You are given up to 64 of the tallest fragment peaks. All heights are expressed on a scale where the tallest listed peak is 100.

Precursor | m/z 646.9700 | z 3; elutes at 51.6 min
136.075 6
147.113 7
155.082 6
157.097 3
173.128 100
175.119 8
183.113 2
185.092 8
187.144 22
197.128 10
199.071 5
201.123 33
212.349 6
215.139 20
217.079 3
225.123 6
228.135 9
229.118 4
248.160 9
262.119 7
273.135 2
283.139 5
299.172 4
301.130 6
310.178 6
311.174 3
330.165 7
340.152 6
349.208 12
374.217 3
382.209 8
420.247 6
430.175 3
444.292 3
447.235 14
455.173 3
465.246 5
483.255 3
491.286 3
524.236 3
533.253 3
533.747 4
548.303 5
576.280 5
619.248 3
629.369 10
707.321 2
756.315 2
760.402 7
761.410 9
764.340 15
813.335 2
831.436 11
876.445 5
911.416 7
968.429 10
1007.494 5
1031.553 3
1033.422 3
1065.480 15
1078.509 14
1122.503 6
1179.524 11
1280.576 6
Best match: TVEIDTTGGPGFGMEHYK
Confidence in the match: 0.99
Next best: -
Formula: C85H127N21O29S
Calculated monoisotopic mass: 1937.8829 Da
Error: +2.7 ppm
Share of listed intensity explained: 53%
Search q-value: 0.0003
Protein: Chitooligosaccharide deacetylase (HYPDE_35518, N0BF76)
Location: 39-56
Annotation: 147.113 (y1), 310.178 (y2), 447.235 (y3), 576.280 (y4), 707.321 (y5), 764.340 (y6), 911.416 (y7), 968.429 (y8), 1065.480 (y9), 533.253 (y9++), 1122.503 (y10), 1179.524 (y11), 1280.576 (y12), 201.123 (b2), 330.165 (b3), 524.236 (y9-H2O++), 183.113 (b2-H2O), 173.128 (a2), 155.082 (internal GP), 229.118 (internal VE), 262.119 (internal GFG), 273.135 (internal HY-CO), 301.130 (internal HY), 430.175 (internal EHY), 455.173 (internal GMEH), 136.075 (Imm-Y)

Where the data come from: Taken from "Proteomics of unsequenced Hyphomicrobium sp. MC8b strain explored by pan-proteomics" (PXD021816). Sample source (organism): Hyphomicrobium sp. MC8b. The sample: strain: MC8b; material: cells; medium: mineral minimal medium; time: exponential phase; genome: PRJEB40967. The enzyme used for digestion was trypsin. MS/MS acquired on Q Exactive HF.